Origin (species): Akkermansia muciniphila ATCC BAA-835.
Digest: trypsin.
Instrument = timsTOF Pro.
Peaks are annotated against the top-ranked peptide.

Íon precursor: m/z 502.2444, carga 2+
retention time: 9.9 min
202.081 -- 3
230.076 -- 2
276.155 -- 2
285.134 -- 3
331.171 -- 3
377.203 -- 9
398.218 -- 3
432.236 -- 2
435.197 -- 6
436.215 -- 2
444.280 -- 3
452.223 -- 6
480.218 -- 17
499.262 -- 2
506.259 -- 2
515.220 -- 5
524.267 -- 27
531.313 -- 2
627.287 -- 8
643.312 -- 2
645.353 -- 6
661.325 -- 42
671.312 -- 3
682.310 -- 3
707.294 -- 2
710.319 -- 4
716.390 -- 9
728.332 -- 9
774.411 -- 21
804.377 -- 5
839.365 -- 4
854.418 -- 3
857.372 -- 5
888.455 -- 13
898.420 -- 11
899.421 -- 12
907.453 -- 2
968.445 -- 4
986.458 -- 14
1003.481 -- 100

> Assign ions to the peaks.
y2 +EK 276.155, y3 +T 377.203, y4 +F 524.267, y5 +H 661.325, y5²⁺ 331.171, y6 +L 774.411, y7 +N 888.455, b2 +DN 230.076, b4 +LH 480.218, b5 +F 627.287, b6 +T 728.332, b7 +E 857.372, y4-H2O 506.259, y5-H2O 643.312, y7-NH3²⁺ 436.215, b6-H2O 710.319, b7-H2O 839.365, a2 202.081, a4 452.223, precursor 1003.481, HF internal 285.134, LHF internal 398.218, LHFT internal 499.262, HFTE internal 515.220

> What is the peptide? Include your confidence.
DNLHFTEK - 99%